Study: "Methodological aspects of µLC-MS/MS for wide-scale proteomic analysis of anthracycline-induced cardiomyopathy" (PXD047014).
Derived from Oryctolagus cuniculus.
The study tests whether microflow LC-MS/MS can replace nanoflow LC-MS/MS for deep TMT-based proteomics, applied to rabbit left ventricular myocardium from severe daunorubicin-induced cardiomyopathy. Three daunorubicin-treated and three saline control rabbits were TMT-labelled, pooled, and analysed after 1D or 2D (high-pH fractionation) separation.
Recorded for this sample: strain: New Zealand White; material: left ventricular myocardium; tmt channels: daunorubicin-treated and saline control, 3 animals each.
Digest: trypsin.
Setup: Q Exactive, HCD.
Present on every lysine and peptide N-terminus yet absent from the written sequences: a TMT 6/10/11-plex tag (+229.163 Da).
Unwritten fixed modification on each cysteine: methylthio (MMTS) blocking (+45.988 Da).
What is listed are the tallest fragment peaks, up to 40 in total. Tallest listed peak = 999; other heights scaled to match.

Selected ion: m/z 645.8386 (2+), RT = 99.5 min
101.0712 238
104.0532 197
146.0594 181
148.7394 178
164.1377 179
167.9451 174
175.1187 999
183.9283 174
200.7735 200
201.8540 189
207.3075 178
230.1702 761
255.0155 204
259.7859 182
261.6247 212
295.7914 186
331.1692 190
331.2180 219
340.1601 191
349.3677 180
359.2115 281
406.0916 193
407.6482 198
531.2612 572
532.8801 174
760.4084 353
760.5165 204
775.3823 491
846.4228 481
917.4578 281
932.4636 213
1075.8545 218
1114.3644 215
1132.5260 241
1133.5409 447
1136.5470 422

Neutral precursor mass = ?
1289.663 Da, calculated as (m/z − 1.00728) × 2.

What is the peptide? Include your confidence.
EGDLMAAQAR [high, 99%]

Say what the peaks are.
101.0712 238 imm(Q)
104.0532 197 imm(M)
146.0594 181 unknown
148.7394 178 unknown
164.1377 179 unknown
167.9451 174 unknown
175.1187 999 y1+
183.9283 174 unknown
200.7735 200 unknown
201.8540 189 unknown
207.3075 178 unknown
230.1702 761 whole tag
255.0155 204 unknown
259.7859 182 unknown
261.6247 212 unknown
295.7914 186 unknown
331.1692 190 unknown
331.2180 219 a1+
340.1601 191 unknown
349.3677 180 unknown
359.2115 281 b1+
406.0916 193 unknown
407.6482 198 unknown
531.2612 572 b3+
532.8801 174 unknown
760.4084 353 y7+
760.5165 204 unknown
775.3823 491 b5+
846.4228 481 b6+
917.4578 281 b7+
932.4636 213 y9+
1075.8545 218 unknown
1114.3644 215 unknown
1132.5260 241 unknown
1133.5409 447 unknown
1136.5470 422 unknown